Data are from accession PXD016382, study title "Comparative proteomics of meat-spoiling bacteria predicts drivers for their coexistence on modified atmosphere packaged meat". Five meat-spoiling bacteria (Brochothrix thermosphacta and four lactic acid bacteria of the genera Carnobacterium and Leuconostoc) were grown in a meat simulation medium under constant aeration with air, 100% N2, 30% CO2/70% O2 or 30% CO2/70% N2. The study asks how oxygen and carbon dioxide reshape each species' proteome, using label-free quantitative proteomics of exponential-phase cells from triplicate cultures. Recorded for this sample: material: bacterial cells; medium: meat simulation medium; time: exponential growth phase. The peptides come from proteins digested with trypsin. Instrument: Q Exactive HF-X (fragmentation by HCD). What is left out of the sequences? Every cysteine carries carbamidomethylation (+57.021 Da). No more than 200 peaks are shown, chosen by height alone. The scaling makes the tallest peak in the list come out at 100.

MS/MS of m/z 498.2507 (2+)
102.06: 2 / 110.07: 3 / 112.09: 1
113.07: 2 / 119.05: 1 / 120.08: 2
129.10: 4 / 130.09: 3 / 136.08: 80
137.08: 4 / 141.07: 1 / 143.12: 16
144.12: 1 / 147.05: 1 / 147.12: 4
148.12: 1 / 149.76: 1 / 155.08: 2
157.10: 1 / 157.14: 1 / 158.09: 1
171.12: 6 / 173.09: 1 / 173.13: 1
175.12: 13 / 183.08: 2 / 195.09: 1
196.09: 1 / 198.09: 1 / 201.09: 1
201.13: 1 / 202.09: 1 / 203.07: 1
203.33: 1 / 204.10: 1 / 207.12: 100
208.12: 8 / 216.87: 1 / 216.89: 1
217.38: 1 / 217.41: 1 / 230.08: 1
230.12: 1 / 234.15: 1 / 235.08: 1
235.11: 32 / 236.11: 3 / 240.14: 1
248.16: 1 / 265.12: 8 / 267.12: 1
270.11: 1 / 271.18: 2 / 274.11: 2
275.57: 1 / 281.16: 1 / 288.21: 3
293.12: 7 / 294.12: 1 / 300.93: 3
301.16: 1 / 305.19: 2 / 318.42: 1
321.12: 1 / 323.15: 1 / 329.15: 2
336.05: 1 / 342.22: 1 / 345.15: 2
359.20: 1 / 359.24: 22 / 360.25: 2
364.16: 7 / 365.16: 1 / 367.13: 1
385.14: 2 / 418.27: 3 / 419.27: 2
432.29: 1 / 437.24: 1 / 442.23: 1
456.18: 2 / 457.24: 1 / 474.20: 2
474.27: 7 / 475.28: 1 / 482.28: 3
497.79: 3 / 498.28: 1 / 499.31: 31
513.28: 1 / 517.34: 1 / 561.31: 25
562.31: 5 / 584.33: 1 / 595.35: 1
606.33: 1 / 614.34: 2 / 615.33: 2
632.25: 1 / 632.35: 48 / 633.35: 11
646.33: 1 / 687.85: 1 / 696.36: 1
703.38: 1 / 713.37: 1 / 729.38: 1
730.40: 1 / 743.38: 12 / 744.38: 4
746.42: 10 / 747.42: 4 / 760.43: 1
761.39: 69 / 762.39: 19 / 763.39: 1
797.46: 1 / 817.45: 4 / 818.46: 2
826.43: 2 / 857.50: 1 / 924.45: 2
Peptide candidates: {"AYEASDAIR": "secure"}
Molecular formula: C42H66N12O16 | Theoretical neutral mass: 994.4720 Da | Mass error: +14.9 ppm | Intensity explained: 75% | Backbone bonds with an ion: 8 of 8 | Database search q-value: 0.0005 | Source protein: Deoxyribose-phosphate aldolase (deoC, A0A5F0MBS3) | Location: 76-84 | Species: Carnobacterium divergens | Neutral mass: 994.487 Da | Residues the ladder does not order: none
Peak labels: 175.12 (y1), 288.21 (y2), 359.24 (y3), 474.27 (y4), 561.31 (y5), 281.16 (y5^2+), 632.35 (y6), 761.39 (y7), 924.45 (y8), 235.11 (b2), 364.16 (b3), 158.09 (y1-NH3), 271.18 (y2-NH3), 342.22 (y3-NH3), 457.24 (y4-NH3), 614.34 (y6-H2O), 743.38 (y7-H2O), 207.12 (a2), 173.09 (int. EA-CO), 183.08 (int. EA-H2O), 201.09 (int. EA), 203.07 (int. SD), 265.12 (int. YE-CO), 274.11 (int. ASD), 293.12 (int. YE), 345.15 (int. ASDA), 102.06 (E immonium), 112.09 (R-NH3 immonium), 136.08 (Y immonium), 137.08 (Y immonium isotope), 208.12 (a2 isotope), 236.11 (b2 isotope), 294.12 (int. YE isotope), 360.25 (y3 isotope), 365.16 (b3 isotope), 475.28 (y4 isotope), 562.31 (y5 isotope), 633.35 (y6 isotope), 744.38 (y7-H2O isotope), 762.39 (y7 isotope), 763.39 (y7 2nd isotope)